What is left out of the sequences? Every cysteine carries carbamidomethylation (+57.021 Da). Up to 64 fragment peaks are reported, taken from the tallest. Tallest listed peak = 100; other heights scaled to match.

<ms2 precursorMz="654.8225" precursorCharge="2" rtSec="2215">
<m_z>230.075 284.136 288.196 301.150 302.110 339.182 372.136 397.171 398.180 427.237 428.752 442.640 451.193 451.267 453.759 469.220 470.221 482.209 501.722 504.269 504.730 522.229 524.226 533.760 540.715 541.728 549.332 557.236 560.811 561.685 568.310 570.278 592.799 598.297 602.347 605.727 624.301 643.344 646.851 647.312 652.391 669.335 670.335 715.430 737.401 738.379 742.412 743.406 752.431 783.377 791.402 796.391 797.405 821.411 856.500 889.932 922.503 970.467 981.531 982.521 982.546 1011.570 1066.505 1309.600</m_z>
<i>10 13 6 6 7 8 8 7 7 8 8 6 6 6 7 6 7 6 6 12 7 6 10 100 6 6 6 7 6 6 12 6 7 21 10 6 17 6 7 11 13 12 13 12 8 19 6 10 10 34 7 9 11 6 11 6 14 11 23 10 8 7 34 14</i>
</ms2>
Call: EIPWNAPYYR
Certainty: 90%
Not ruled out: none
Precursor error: +0.4 ppm
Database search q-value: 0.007
Species: Caulobacter vibrioides
Peaks accounted for: y(4) = 598.297 | y(5) = 669.335 | y(6) = 783.377 | y(8) = 1066.505 | y(8)(2+) = 533.760 | int. PWN = 398.180 | int. PWNA = 469.220

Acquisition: The sample was prepared from Caulobacter vibrioides NA1000. The sample: strain: NA1000; medium: PYE. Enzyme used for proteolysis: trypsin. Tandem mass spectra were obtained on timsTOF Pro.